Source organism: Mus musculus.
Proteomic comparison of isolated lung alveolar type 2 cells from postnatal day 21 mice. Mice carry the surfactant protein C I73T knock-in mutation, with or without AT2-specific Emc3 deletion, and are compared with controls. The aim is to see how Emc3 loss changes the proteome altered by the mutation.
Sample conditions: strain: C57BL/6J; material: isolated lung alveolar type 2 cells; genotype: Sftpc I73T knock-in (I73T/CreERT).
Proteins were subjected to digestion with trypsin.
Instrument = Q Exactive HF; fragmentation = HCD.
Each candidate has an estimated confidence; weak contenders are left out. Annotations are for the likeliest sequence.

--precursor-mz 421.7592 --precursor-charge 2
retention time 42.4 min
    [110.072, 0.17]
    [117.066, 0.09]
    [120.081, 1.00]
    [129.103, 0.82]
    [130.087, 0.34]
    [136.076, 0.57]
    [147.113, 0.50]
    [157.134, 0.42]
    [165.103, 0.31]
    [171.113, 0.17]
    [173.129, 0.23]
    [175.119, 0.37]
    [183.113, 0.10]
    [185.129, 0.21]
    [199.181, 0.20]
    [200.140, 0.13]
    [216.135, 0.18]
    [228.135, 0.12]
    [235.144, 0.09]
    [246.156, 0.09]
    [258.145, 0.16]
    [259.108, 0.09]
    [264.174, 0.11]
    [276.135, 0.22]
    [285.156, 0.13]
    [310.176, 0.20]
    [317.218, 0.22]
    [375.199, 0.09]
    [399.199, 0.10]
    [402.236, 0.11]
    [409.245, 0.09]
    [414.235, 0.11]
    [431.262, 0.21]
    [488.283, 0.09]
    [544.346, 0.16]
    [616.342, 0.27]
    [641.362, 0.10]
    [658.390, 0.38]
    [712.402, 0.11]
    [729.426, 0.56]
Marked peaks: y_1 147.113, y_3 317.218, y_4 431.262, y_4^2+ 216.135, y_5 544.346, y_6 658.390, y_7 729.426, b_2 185.129, y_1-H2O 129.103, y_1-NH3 130.087, y_4-NH3 414.235, y_6-NH3 641.362, y_7-NH3 712.402, a_2 157.134, internal LNG 285.156, internal NLNG 399.199
Hits:
* IANLNGLK (near certain)
Chemical formula: C37H67N11O11
Error: +2.0 ppm
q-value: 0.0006
Protein: Dynein axonemal light chain 1 (Dnal1, Q05A62)
Residues: 63-70
Protein's organism: Mus musculus
Measured neutral mass: 841.504 Da